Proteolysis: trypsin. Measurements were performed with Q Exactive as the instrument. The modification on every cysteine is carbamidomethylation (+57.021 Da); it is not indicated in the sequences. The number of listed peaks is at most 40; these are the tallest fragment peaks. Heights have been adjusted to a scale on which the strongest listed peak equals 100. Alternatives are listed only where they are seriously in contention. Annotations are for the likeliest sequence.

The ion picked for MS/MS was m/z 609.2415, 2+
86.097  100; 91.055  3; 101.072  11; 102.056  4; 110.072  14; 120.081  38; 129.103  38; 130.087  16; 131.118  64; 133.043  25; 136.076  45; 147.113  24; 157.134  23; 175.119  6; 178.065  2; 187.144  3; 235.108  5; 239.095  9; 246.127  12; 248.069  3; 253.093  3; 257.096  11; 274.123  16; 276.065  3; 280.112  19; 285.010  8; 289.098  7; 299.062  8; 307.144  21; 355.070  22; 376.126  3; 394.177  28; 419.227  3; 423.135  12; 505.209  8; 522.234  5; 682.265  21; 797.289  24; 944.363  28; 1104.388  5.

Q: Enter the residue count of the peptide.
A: The peptide has 9 residues.

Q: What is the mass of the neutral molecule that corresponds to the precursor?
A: 1216.468 Da = 2 × (m/z − 1.00728).

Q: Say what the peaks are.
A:
* 147.113 = y1
* 307.144 = y2
* 394.177 = y3
* 522.234 = y4
* 682.265 = y5
* 797.289 = y6
* 944.363 = y7
* 1104.388 = y8
* 274.123 = b2
* 129.103 = y1-H2O
* 130.087 = y1-NH3
* 505.209 = y4-NH3
* 246.127 = a2
* 248.069 = int SC
* 276.065 = int DC
* 289.098 = int CQ
* 376.126 = int CQS
* 423.135 = int CFD
* 86.097 = imm. L/I
* 101.072 = imm. Q
* 120.081 = imm. F
* 133.043 = imm. C(cam)

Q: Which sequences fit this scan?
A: LCFDCQSCK [99%]

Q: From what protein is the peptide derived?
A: Tetraspanin-8 (TET8, Q8S8Q6), residues 212 to 220; the same sequence is also encoded elsewhere (other genes: 1).